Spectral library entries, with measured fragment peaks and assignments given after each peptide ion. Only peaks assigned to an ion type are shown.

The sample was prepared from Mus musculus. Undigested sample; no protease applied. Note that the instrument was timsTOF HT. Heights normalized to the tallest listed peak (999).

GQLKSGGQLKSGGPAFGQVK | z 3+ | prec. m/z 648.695
282.1436 186 b3-NH3
299.1697 301 b3
373.7122 368 y7²⁺
529.7804 148 y11-NH3²⁺
533.8051 408 b11-H2O²⁺
538.3020 504 y11²⁺
542.8154 393 b11²⁺
549.3094 277 y17³⁺
571.3236 678 b6
578.3257 349 y5
587.0012 632 y18³⁺
599.8350 303 b13²⁺
642.7012 231 prec-H2O³⁺
643.0211 800 prec-NH3³⁺
715.8906 313 y15²⁺
746.4156 318 y7
756.3950 201 b8
757.4101 291 b16²⁺
759.4066 863 y16²⁺
786.4280 216 y8-NH3
823.4536 351 y17²⁺
840.9504 177 b18-H2O²⁺
841.4907 162 a9
849.9494 906 b18²⁺
860.4639 999 y9
869.4802 494 b9
880.0023 391 y18²⁺
880.5003 727 y18²⁺ isotope
947.5006 669 y10
1075.6033 226 y11
Match confidence: 0.99

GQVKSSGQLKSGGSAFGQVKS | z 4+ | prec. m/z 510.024
234.1475 155 y2
285.1539 106 b3
333.2197 147 y3
360.1531 106 int. SSGQ
395.2370 118 b4-H2O
443.2646 118 y4-H2O
465.2473 135 y14³⁺
513.2787 128 y16³⁺
518.2941 999 y5
567.7994 136 y12-H2O²⁺
618.0084 126 y19³⁺
642.3385 310 b14-H2O²⁺
665.3605 153 y6
677.8549 448 b15-H2O²⁺
772.4007 433 b8
885.4764 290 b9
Match confidence: 0.99

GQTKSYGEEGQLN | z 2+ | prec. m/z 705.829
246.1426 954 y2
287.1364 306 b3
414.2006 382 y4-NH3
490.7218 582 b9²⁺
510.2218 497 b10-H2O²⁺
560.2784 719 y5
574.2529 351 b11-H2O²⁺
583.2591 715 b11²⁺
630.8049 244 b12-H2O²⁺
639.7987 999 b12²⁺
665.3326 271 b6
746.3312 471 y7
851.3947 257 b8
1037.4579 333 b10
1165.5022 302 b11
Match confidence: 0.99

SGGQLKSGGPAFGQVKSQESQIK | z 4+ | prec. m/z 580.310
356.1917 140 int. GGQL
370.2448 402 y3-H2O
386.7018 255 b9²⁺
435.2262 203 b10²⁺
473.2010 342 int. QESQ
474.2631 182 y8²⁺
501.2461 203 int. PAFGQ
516.2714 178 y14³⁺
554.2977 199 y16³⁺
607.8312 217 y11-NH3²⁺
616.3345 999 y11²⁺
626.0001 272 y18³⁺
641.3207 290 b7-NH3
644.3245 189 b20³⁺
663.7032 234 y19³⁺
689.8679 468 y12²⁺
725.3936 611 y13²⁺
744.3860 175 y22³⁺
772.4019 178 b9
773.9166 667 y14²⁺
874.4655 325 y17²⁺
940.4906 227 b11
Match confidence: 0.99

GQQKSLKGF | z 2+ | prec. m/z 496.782
223.1051 179 y2
297.1173 164 b3-NH3
314.1436 243 b3
329.2160 92 int. KSL
344.1914 216 int. QKS
351.2024 702 y3
377.2143 96 b7-NH3²⁺
386.2417 227 int. SLKG
395.2356 283 y7-H2O²⁺
404.2413 179 y7²⁺
405.2314 107 b8-H2O²⁺
405.7278 92 b8-NH3²⁺
414.2397 435 b8²⁺
442.2401 201 b4
457.3144 449 int. KSLK
459.7601 427 y8-NH3²⁺
464.2867 142 y4
487.7729 101 prec-H2O²⁺
488.2643 893 prec-NH3²⁺
511.2685 143 b5-H2O
512.2514 130 b5-NH3
529.2731 312 b5
551.3207 999 y5
614.3612 89 a6
625.3299 247 b6-NH3
642.3629 564 b6
679.4147 783 y6
789.4612 154 y7-H2O
790.4410 239 y7-NH3
807.4723 771 y7
Match confidence: 0.99